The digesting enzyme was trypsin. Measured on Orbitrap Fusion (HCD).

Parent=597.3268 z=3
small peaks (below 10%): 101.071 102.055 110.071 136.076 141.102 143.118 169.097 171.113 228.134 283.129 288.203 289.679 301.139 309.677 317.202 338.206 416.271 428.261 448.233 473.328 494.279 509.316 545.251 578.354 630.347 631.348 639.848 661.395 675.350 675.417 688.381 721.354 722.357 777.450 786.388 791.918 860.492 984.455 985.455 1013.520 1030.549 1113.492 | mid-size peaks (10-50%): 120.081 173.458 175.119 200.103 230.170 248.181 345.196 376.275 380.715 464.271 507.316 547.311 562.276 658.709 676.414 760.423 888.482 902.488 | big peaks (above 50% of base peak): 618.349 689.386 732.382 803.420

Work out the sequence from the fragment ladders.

Precursor m/z = 597.3268, charge = 3+, neutral mass = 1788.959 Da.

Here is the y series, read from the C-terminus and starting from water plus a proton (19.018):
y1 175.119: +156.101 = R
y2 288.203: +113.084 = L/I
y3 448.233: +160.030 = C(+57.02)
y4 562.276: +114.043 = N
y6 732.382: +170.106 = a gap that may be A + V, or G + L/I (this step gives no order)
y7 803.420: +71.038 = A
y8 902.488: +99.068 = V
y9 1030.549: +128.061 = Q
The last y ion falls 759.42 short of MH+, which corresponds to a stretch that the mass alone does not identify

b ions, from the N-terminus, starting at a proton (1.007):
b1 317.202: +316.195 = S with the terminal +229.16
b2 416.271: +99.069 = V
b3 547.311: +131.040 = M
b4 618.349: +71.038 = A
b5 689.386: +71.037 = A
b6 760.423: +71.037 = A
b7 888.482: +128.059 = Q

That gives (tmt)-SVMAAAQVA{170.106}NC(cam)LR; these steps do not settle the rest. Read L as L or I.

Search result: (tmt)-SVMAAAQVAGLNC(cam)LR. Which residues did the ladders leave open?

The gap of 170.106 is GL, calculated 170.106.
Calculated mass 1788.954 Da; observed 1788.959 Da.

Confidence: almost certain
Ions assigned: 101.071 -> Imm-Q, 143.118 -> internal VA-CO, 171.113 -> internal VA, 175.119 -> y(1), 200.103 -> internal AQ, 228.134 -> internal QV, 230.170 -> cleaved tag, 288.203 -> y(2), 317.202 -> b(1), 416.271 -> b(2), 448.233 -> y(3), 545.251 -> y(4)-NH3, 547.311 -> b(3), 562.276 -> y(4), 618.349 -> b(4), 661.395 -> a(5), 689.386 -> b(5), 732.382 -> y(6), 760.423 -> b(6), 786.388 -> y(7)-NH3, 803.420 -> y(7), 860.492 -> a(7), 888.482 -> b(7), 902.488 -> y(8), 1013.520 -> y(9)-NH3, 1030.549 -> y(9)